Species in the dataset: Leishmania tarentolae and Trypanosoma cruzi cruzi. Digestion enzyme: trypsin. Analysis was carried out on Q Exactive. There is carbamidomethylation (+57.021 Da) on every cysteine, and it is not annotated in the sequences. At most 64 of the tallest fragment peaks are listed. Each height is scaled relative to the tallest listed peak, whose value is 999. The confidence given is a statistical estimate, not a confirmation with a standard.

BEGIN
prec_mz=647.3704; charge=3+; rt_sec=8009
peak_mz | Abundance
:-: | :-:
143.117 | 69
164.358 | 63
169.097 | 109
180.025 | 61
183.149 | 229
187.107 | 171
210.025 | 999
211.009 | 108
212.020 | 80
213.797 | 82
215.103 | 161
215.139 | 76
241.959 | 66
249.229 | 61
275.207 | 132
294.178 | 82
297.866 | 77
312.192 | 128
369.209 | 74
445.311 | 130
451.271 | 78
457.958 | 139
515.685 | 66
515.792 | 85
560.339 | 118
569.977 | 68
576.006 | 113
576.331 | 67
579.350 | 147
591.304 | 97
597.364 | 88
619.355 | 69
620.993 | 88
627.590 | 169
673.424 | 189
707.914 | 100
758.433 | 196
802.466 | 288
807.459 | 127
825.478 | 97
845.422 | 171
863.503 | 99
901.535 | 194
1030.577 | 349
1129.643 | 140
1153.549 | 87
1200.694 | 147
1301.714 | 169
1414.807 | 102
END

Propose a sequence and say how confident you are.
VDPLTLTAVEVEIDGIKK (almost certain, 99%)

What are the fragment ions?
275.207 -> y2 +KK; 445.311 -> y4 +GI; 560.339 -> y5 +D; 673.424 -> y6 +I; 802.466 -> y7 +E; 901.535 -> y8 +V; 451.271 -> y8++; 1030.577 -> y9 +E; 515.792 -> y9++; 1129.643 -> y10 +V; 1414.807 -> y13 +LTA; 707.914 -> y13++; 758.433 -> y14++ +T; 863.503 -> y16++ +PL; 576.006 -> y16+++; 215.103 -> b2 +VD; 187.107 -> a2; 215.139 -> internal-LT; 294.178 -> internal-PLT-H2O; 312.192 -> internal-PLT; 597.364 -> internal-PLTLTA